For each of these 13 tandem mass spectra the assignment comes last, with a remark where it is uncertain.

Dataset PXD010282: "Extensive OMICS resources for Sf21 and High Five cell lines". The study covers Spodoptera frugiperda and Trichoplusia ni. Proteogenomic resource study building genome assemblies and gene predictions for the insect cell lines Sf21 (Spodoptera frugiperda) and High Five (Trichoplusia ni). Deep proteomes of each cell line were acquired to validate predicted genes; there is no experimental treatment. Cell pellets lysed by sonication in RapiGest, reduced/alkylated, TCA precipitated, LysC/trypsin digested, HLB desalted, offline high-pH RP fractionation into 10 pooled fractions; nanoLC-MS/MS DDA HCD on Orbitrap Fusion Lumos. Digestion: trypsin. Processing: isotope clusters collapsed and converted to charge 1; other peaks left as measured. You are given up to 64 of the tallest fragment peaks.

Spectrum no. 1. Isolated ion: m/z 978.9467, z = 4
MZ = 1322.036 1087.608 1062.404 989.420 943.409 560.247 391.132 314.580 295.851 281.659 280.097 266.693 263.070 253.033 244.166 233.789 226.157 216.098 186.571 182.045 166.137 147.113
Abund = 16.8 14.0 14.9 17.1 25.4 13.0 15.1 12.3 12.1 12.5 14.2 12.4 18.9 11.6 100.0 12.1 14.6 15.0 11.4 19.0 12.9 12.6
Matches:
1. DM(ox)QQGGGPRPPPYDDNYAGHDQGN(deam)GLATNSTEVLVPK	45%
2. DM(ox)QQGGGPRPPPYDDN(deam)YAGHDQGNGLATNSTEVLVPK	10%
3. something else	45%
Annotated peaks (top candidate): 147.113 (y1), 216.098 (TN internal), 226.157 (y2-H2O), 244.166 (y2), 263.070 (b2), 391.132 (b3), 560.247 (b11-H2O^2+), 943.409 (b9), 1087.608 (y10)

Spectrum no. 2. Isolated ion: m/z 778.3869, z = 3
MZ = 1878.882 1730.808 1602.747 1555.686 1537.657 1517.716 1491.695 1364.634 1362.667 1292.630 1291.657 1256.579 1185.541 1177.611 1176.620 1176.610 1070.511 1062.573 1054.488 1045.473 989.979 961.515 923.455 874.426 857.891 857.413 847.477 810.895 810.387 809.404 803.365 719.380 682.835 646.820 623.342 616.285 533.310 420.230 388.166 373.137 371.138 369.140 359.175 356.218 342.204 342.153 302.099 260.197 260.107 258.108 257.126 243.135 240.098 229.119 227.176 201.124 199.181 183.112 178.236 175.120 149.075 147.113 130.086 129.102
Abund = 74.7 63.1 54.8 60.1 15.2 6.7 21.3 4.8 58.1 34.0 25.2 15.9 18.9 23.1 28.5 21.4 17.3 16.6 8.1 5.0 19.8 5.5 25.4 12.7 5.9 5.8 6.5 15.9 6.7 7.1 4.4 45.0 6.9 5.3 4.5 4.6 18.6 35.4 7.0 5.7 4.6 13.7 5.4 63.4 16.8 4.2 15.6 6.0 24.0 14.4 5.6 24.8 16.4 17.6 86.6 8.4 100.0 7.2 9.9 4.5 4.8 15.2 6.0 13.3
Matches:
1. ILEVMQQEAN(deam)NTNKGEIC(cam)LK	95%
Modifications: deamidation on N10 and carbamidomethylation on C18; Explained intensity: 71%; Protein match: Insulin-like growth factor 2 mRNA-binding protein 1 isoform X1 (LOC113494044, A0A7E5VI30); Position in protein: 203-222
Annotated peaks: 129.102 (y1-H2O), 130.086 (y1-NH3), 147.113 (y1), 199.181 (a2), 201.124 (EV-CO internal), 227.176 (b2), 229.119 (EV internal), 240.098 (QE-H2O internal), 243.135 (LE internal), 257.126 (QQ internal), 258.108 (QE internal), 260.107 (MQ internal), 260.197 (y2), 342.204 (LEV internal), 356.218 (b3), 359.175 (VMQ internal), 388.166 (MQQ internal), 420.230 (y3), 533.310 (y4), 719.380 (y6), 810.387 (y14^2+), 847.477 (y7), 874.426 (y15^2+), 961.515 (y8), 1045.473 (y18-NH3^2+), 1062.573 (y9), 1176.610 (y10), 1177.611 (y10 13C), 1291.657 (y11), 1362.667 (y12), 1491.695 (y13), 1602.747 (y14-NH3), 1730.808 (y15-NH3), 1878.882 (y16)

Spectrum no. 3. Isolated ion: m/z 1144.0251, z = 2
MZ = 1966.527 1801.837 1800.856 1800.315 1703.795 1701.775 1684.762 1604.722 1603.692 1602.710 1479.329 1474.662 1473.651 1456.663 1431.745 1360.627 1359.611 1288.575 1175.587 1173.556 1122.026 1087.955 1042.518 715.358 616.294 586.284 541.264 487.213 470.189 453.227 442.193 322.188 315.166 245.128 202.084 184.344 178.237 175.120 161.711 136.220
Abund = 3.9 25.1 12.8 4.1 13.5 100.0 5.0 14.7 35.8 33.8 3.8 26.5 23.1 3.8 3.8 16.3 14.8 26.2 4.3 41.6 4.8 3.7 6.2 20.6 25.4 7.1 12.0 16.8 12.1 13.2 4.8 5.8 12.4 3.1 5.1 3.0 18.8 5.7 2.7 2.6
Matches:
1. GN(deam)SNLVVENADMNNVVYMFR	80%
2. GNSN(deam)LVVENADMNNVVYMFR	15%
Localization is not certain.
Protein match: Adenylyl cyclase-associated protein (LOC113502194, A0A7E5WFG4); Position in protein: 401-420
Annotated peaks (top candidate): 175.120 (y1), 202.084 (SN internal), 315.166 (SNL internal), 322.188 (y2), 453.227 (y3), 470.189 (b5-NH3), 487.213 (b5), 586.284 (b6), 616.294 (y4), 715.358 (y5), 1042.518 (y8), 1173.556 (y9), 1288.575 (y10), 1602.710 (y13), 1684.762 (y14-NH3), 1701.775 (y14), 1800.856 (y15)

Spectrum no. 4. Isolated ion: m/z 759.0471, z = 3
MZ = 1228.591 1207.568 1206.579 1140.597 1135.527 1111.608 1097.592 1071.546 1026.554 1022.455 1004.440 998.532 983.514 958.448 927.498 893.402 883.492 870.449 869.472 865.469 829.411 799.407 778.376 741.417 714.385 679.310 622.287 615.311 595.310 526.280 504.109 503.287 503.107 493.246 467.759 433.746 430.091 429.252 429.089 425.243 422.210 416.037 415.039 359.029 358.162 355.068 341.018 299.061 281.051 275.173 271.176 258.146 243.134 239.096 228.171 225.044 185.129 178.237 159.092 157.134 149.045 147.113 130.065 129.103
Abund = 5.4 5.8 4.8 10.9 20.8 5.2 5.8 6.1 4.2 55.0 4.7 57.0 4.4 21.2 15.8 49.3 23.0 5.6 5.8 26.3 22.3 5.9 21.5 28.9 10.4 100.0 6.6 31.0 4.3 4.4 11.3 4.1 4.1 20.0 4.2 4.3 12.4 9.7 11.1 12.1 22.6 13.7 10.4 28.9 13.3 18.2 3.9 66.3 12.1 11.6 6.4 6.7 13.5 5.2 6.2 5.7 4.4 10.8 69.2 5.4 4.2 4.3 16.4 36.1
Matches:
1. (carb)-VKPLVDSTWALEDVGEAM(ox)QK	65%
2. something else	35%
Annotated peaks: 129.103 (y1-H2O), 147.113 (y1), 157.134 (AL-CO internal), 159.092 (immonium W), 185.129 (AL internal), 243.134 (LE internal), 258.146 (y2-NH3), 271.176 (b2), 275.173 (y2), 358.162 (LED internal), 422.210 (y3), 425.243 (PLVD internal), 493.246 (y4), 526.280 (b9-H2O^2+), 615.311 (y6-CH4SO), 622.287 (y5), 679.310 (y6), 778.376 (y7), 829.411 (y8-CH4SO), 865.469 (b8-H2O), 883.492 (b8), 893.402 (y8), 958.448 (y9-CH4SO), 1004.440 (y9-H2O), 1022.455 (y9), 1135.527 (y10), 1140.597 (b10), 1206.579 (y11)

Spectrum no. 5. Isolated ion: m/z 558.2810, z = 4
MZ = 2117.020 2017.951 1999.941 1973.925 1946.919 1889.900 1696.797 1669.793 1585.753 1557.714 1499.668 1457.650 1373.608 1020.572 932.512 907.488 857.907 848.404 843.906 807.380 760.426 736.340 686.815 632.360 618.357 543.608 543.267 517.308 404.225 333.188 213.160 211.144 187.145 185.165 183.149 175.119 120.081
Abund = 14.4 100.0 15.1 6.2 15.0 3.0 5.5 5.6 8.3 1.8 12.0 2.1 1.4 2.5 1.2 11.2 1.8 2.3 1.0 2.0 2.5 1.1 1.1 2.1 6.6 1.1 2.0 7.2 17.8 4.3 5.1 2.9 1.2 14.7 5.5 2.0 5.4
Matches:
1. IVAGFDNESLLTSGGLTIAGTR plus a calcium ion in place of two protons (+37.947 Da), site not determined	90%
Protein match: Profilin (LOC113493455, A0A7E5VG37); Position in protein: 46-67
Annotated peaks: 120.081 (immonium F), 175.119 (y1), 185.165 (a2), 213.160 (b2), 333.188 (y3), 404.225 (y4), 517.308 (y5), 618.357 (y6), 932.512 (y10), 1499.668 (b15), 1889.900 (y18), 1946.919 (y19), 1999.941 (y20-H2O), 2017.951 (y20), 2117.020 (y21)

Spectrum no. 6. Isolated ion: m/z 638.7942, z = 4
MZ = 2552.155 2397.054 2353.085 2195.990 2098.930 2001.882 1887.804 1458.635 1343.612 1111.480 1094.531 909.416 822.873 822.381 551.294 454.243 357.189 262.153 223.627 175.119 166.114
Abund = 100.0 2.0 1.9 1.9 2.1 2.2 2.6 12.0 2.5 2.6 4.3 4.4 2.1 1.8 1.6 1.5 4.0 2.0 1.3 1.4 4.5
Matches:
1. AERPPPPAYDDRYN(deam)GYGGEDRR	90%
Modifications: deamidation on N14; Explained intensity: 95%; Protein match: RNA-binding protein 4.1-like isoform X1 (LOC113504925, A0A7E5WR67); Position in protein: 148-169
Annotated peaks: 166.114 (y2^2+), 175.119 (y1), 223.627 (y3^2+), 357.189 (b3), 454.243 (b4), 551.294 (b5), 822.381 (b14^2+), 909.416 (y8), 1094.531 (b10), 1111.480 (b20^2+), 1343.612 (y11), 1458.635 (y12), 1887.804 (y16-NH3), 2001.882 (y17), 2098.930 (y18), 2195.990 (y19), 2552.155 (parent)

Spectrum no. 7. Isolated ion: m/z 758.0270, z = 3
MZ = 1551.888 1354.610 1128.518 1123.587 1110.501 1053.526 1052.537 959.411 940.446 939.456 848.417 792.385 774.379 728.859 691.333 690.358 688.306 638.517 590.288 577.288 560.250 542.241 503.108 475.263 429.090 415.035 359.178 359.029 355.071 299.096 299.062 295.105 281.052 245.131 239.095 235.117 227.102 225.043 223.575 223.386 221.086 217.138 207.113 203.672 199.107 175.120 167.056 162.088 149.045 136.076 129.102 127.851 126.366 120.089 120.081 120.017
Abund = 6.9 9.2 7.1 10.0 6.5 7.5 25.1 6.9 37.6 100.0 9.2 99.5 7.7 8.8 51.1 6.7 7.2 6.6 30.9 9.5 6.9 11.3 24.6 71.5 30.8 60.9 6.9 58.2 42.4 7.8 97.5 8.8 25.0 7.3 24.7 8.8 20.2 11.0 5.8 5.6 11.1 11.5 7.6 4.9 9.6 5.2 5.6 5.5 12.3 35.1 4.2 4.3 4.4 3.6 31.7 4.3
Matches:
1. MINSNPYGNGTAIFTTN(deam)GATAR	99%
Modifications: deamidation on N17; Explained intensity: 45%
Annotated peaks: 120.081 (immonium F), 136.076 (immonium Y), 175.120 (y1), 217.138 (a2), 245.131 (b2), 359.178 (b3), 475.263 (y5), 542.241 (b5-H2O), 560.250 (b5), 590.288 (y6), 691.333 (y7), 774.379 (y8-H2O), 792.385 (y8), 848.417 (y17-NH3^2+), 939.456 (y9), 1052.537 (y10), 1123.587 (y11)

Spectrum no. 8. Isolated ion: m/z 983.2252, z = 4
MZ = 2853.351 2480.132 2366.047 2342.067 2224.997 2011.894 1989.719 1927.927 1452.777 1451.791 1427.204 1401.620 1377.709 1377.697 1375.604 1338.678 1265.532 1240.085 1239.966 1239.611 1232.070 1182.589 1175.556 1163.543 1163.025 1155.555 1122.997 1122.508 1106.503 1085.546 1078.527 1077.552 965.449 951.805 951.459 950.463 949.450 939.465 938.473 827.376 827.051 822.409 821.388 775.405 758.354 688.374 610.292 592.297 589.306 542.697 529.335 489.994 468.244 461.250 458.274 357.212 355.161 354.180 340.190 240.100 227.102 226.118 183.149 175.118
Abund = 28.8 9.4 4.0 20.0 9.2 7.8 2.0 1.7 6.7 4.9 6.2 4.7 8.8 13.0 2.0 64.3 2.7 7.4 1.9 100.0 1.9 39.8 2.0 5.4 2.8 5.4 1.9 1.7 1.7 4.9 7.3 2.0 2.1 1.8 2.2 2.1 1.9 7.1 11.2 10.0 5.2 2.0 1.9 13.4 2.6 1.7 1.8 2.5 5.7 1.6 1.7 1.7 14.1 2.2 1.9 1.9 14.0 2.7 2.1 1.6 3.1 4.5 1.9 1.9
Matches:
1. LPEQPQQ(deam)QQPGGQQQDHDTTVHIVGPFYSVQSAQR	40%
2. LPEQPQ(deam)QQQPGGQQQDHDTTVHIVGPFYSVQSAQR	35%
3. LPEQPQQQ(deam)QPGGQQQDHDTTVHIVGPFYSVQSAQR	10%
4. something else	15%
Localization is not certain.
Annotated peaks (top candidate): 175.118 (y1), 183.149 (a2), 226.118 (QP internal), 227.102 (PE internal), 340.190 (b3), 354.180 (QPQ internal), 355.161 (PEQ internal), 461.250 (y4), 468.244 (b4), 589.306 (y5), 688.374 (y6), 775.405 (y7), 822.409 (b7), 827.051 (b22^3+), 938.473 (y8), 950.463 (b8), 951.459 (y26^3+), 1078.527 (b9), 1085.546 (y9), 1163.025 (b21-NH3^2+), 1175.556 (b10), 1182.589 (y10), 1239.611 (y11), 1240.085 (b22^2+), 1338.678 (y12), 1451.791 (y13), 2224.997 (b20-H2O), 2342.067 (b21)

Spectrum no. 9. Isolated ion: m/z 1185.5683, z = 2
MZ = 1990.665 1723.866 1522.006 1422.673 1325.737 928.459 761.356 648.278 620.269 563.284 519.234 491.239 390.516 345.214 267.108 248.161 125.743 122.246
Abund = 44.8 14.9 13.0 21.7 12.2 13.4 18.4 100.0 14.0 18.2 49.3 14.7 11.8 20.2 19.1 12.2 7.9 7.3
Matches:
1. GN(-nh3)NLHEISTPAGEEYLVSMPTK	20%
2. GNN(-nh3)LHEISTPAGEEYLVSMPTK	20%
3. something else	60%
Localization is not certain.
Annotated peaks (top candidate): 248.161 (y2), 267.108 (HE internal), 345.214 (y3), 491.239 (a5), 519.234 (b5), 563.284 (y5), 648.278 (b6), 761.356 (b7)

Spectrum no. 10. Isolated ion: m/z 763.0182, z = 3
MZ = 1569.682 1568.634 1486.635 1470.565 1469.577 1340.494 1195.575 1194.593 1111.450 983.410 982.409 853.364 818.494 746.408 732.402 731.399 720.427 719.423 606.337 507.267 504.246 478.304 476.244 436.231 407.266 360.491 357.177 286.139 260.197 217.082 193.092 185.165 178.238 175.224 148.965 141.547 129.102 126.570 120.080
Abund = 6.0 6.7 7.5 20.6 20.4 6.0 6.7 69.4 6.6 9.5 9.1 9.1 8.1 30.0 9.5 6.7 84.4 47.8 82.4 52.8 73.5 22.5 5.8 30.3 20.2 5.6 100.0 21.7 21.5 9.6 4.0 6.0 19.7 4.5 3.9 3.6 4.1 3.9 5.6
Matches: unassigned

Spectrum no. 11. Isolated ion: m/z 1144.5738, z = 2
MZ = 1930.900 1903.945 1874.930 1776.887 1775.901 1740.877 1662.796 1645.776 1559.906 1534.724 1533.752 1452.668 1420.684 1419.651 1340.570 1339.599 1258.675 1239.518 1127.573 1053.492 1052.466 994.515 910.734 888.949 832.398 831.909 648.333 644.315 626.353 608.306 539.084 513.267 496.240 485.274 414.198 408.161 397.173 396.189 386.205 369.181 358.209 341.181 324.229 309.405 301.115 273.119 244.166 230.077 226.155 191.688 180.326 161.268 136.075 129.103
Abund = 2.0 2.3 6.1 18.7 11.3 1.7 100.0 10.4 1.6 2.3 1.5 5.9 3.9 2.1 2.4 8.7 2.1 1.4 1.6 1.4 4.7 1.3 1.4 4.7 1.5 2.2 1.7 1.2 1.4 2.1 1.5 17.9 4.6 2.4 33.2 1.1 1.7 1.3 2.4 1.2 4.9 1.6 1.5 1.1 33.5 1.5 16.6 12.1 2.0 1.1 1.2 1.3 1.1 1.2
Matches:
1. DNALVLPILTADSTAYSYNPK + a sodium ion in place of a proton (+21.982 Da) (site open)	90%
Protein match: Dolichyl-diphosphooligosaccharide--protein glycosyltransferase 48 kDa subunit (LOC113504454, A0A7E5WQV8); Position in protein: 182-202
Annotated peaks: 129.103 (y1-H2O), 136.075 (immonium Y), 226.155 (y2-H2O), 230.077 (b2), 244.166 (y2), 273.119 (a3), 301.115 (b3), 324.229 (LPI internal), 341.181 (y3-NH3), 358.209 (y3), 386.205 (a4), 396.189 (b4-H2O), 397.173 (b4-NH3), 414.198 (b4), 485.274 (a5), 496.240 (b5-NH3), 513.267 (b5), 608.306 (y5), 626.353 (b6), 831.909 (y15^2+), 994.515 (y18^2+), 1258.675 (b12), 1339.599 (y12), 1452.668 (y13), 1645.776 (y15-NH3), 1662.796 (y15), 1775.901 (y16), 1874.930 (y17)

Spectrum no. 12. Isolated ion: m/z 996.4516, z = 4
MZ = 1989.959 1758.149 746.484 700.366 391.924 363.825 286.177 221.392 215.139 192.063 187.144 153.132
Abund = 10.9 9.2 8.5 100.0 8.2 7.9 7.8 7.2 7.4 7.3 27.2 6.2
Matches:
1. TLAAM(ox)TSFVESDGEGAEPKPSVSEDDEEDELPARDEL as its M+1 isotope	55%
2. something else	45%
Annotated peaks: 187.144 (a2), 215.139 (b2), 286.177 (b3), 700.366 (y6)

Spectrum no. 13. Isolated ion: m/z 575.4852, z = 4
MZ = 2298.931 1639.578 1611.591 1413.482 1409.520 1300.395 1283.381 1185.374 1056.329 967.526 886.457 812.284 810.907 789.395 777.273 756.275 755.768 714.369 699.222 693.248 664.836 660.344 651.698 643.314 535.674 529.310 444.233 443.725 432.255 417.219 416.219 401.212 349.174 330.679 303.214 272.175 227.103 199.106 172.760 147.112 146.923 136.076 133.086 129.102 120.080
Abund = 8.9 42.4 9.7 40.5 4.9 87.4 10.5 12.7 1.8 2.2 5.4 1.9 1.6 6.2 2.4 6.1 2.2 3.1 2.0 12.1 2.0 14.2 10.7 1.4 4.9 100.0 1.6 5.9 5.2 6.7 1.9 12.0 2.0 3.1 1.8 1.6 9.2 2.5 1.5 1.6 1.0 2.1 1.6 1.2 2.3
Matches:
1. DDGSFYEFGEDIPEMPERK + a calcium ion in place of two protons (+37.947 Da) (site open)	90%
Protein match: Asparagine--tRNA ligase, cytoplasmic (LOC113503013, A0A7E5WIQ6); Position in protein: 414-432
Annotated peaks: 120.080 (immonium F), 129.102 (y1-H2O), 136.076 (immonium Y), 147.112 (y1), 199.106 (PE-CO internal), 227.103 (PE internal), 303.214 (y2), 330.679 (y5^2+), 432.255 (y3), 443.725 (y7^2+), 529.310 (y4), 660.344 (y5), 789.395 (y6), 886.457 (y7), 1056.329 (b9), 1185.374 (b10), 1300.395 (b11), 1413.482 (b12), 1611.591 (a14), 1639.578 (b14), 2298.931 (parent)